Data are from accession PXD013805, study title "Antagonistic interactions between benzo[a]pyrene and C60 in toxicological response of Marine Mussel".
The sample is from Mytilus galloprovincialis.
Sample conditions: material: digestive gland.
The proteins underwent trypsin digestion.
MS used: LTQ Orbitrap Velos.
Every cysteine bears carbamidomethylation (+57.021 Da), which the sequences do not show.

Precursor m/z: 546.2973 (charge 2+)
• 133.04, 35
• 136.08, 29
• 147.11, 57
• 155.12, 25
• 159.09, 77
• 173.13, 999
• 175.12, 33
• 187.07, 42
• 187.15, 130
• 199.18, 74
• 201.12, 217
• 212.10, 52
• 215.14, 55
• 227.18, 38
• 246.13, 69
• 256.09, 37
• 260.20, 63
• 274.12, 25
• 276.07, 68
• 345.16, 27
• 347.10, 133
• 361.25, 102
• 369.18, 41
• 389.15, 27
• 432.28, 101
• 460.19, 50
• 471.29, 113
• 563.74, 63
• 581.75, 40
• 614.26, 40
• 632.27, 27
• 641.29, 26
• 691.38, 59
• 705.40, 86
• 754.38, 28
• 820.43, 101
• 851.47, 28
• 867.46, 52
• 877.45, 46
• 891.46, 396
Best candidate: SIADCIATLK
Est. probability: 99%
Chemical formula: C46H82N12O16S | Calculated monoisotopic mass: 1090.5692 Da | Order not fixed by the main ion series: S1-I2, C5-I6
Fragment ions: 147.11 is y(1) | 260.20 is y(2) | 361.25 is y(3) | 432.28 is y(4) | 705.40 is y(6) | 820.43 is y(7) | 891.46 is y(8) | 201.12 is b(2) | 369.18 is b(4)-H2O | 173.13 is a(2) | 187.07 is int AD | 187.15 is int TL-CO | 215.14 is int TL | 246.13 is int CI-CO | 274.12 is int CI | 276.07 is int DC | 345.16 is int CIA | 347.10 is int ADC | 389.15 is int DCI | 460.19 is int IADC | 133.04 is imm C(cam)